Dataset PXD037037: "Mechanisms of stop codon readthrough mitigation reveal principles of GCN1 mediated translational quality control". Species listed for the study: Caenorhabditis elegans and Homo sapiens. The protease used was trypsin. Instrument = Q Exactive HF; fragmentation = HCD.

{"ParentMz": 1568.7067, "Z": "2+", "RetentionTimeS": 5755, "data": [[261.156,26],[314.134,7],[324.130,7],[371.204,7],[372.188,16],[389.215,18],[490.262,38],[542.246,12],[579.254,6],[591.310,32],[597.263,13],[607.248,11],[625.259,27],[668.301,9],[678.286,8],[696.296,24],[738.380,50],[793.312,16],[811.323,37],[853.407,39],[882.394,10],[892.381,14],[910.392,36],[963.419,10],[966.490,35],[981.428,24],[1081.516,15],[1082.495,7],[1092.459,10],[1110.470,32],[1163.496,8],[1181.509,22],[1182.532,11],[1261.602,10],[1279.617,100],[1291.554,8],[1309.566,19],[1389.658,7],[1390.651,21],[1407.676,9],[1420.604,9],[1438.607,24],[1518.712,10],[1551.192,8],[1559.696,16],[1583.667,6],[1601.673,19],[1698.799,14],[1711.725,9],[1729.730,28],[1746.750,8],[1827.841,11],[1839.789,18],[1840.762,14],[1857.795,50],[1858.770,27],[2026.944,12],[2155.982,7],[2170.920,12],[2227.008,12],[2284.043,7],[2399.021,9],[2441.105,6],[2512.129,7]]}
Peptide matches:
  EETGAHADVAEAQEYQQPTDIDFTTQGGK: 0.99
Modifications: none
Monoisotopic mass: 3135.3905 Da
Precursor error: +2.7 ppm
Share of listed intensity explained: 94%
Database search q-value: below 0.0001
Species: Caenorhabditis elegans
Observed mass: 3135.399 Da
Labelled peaks: 261.16 y3, 389.22 y4, 490.26 y5, 591.31 y6, 738.38 y7, 853.41 y8, 966.49 y9, 1081.52 y10, 1279.62 y12, 1407.68 y13, 1698.80 y15, 1827.84 y16, 2026.94 y18, 2155.98 y19, 2227.01 y20, 2441.11 y22, 2512.13 y23, 625.26 b6, 696.30 b7, 811.32 b8, 910.39 b9, 981.43 b10, 1110.47 b11, 1181.51 b12, 1309.57 b13, 1438.61 b14, 1601.67 b15, 1729.73 b16, 1857.80 b17, 2170.92 b20, 2399.02 b22, 371.20 y4-H2O, 372.19 y4-NH3, 1261.60 y12-H2O, 1389.66 y13-H2O, 1390.65 y13-NH3, 1518.71 y14-NH3, 607.25 b6-H2O, 678.29 b7-H2O, 793.31 b8-H2O, 892.38 b9-H2O, 963.42 b10-H2O, 1092.46 b11-H2O, 1163.50 b12-H2O, 1291.55 b13-H2O, 1420.60 b14-H2O, 1583.67 b15-H2O, 1711.73 b16-H2O, 1839.79 b17-H2O, 1840.76 b17-NH3, 597.26 a6, 668.30 a7, 882.39 a9, 1559.70 p-H2O^2+, 314.13 internal PTD, 324.13 internal HAD, 542.25 internal PTDID